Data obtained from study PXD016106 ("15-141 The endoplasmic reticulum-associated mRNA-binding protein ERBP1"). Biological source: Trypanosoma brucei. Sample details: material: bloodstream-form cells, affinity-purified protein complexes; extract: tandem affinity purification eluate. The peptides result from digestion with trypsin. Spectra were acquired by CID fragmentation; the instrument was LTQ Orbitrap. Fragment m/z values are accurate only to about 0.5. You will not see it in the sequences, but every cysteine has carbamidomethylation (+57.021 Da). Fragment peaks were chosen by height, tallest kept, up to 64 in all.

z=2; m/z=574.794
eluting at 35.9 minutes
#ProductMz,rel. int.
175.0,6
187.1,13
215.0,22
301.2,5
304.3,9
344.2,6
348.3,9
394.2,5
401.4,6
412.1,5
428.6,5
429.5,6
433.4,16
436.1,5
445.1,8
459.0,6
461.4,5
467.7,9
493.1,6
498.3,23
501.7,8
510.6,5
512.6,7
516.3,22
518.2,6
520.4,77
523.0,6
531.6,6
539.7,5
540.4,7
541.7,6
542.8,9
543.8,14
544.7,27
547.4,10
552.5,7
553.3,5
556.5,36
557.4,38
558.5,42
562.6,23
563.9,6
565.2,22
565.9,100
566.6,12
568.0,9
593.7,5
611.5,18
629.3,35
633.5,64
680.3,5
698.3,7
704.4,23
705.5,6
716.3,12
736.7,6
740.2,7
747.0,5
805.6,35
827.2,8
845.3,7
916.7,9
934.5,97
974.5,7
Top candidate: TLETALSEER, 99%
Molecular formula: C47H81N13O20; Calculated mass: 1147.5721 Da; Neutral mass: 1147.573 Da; Residues the ladder does not order: T1-L2
Peak labels: 175.0 y1, 187.1 a2, 215.0 b2, 304.3 y2, 344.2 b3, 433.4 y3, 445.1 b4, 467.7 y8^2, 498.3 b5-H2O, 516.3 b5, 520.4 y4, 565.9 prec-H2O^2, 611.5 b6-H2O, 629.3 b6, 633.5 y5, 698.3 b7-H2O, 704.4 y6, 705.5 y6 isotope, 716.3 b7, 805.6 y7, 845.3 b8, 934.5 y8, 974.5 b9